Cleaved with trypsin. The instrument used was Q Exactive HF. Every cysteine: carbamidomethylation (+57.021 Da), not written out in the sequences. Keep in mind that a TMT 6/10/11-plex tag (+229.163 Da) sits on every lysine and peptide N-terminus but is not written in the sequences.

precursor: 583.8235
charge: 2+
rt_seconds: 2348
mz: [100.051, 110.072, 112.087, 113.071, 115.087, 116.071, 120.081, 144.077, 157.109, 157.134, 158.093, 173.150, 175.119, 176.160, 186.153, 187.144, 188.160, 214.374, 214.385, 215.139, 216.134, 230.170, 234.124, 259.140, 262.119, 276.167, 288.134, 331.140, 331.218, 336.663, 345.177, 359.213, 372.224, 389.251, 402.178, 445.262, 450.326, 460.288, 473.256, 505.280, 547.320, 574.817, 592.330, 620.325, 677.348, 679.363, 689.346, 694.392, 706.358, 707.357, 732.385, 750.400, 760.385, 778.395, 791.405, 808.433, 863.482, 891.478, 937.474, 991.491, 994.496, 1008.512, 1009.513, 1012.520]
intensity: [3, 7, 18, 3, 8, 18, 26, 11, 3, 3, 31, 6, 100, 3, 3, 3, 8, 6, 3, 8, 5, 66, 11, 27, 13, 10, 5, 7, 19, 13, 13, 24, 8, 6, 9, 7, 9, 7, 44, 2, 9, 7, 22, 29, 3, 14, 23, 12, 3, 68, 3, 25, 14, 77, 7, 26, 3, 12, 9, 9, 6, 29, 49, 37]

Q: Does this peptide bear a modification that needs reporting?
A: The answer is no.

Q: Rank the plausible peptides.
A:
- ESFNALTR	0.98

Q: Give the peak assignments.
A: 175.119 -> y1 | 276.167 -> y2 | 389.251 -> y3 | 460.288 -> y4 | 808.433 -> y7 | 359.213 -> b1 | 707.357 -> b4 | 778.395 -> b5 | 891.478 -> b6 | 157.109 -> y1-H2O | 158.093 -> y1-NH3 | 259.140 -> y2-NH3 | 372.224 -> y3-NH3 | 791.405 -> y7-NH3 | 689.346 -> b4-H2O | 760.385 -> b5-H2O | 331.218 -> a1 | 679.363 -> a4 | 750.400 -> a5 | 863.482 -> a6 | 574.817 -> precursor-H2O^2 | 187.144 -> int(LT-CO) | 215.139 -> int(LT) | 234.124 -> int(FN-CO) | 262.119 -> int(FN) | 112.087 -> imm(R-NH3) | 120.081 -> imm(F) | 230.170 -> intact tag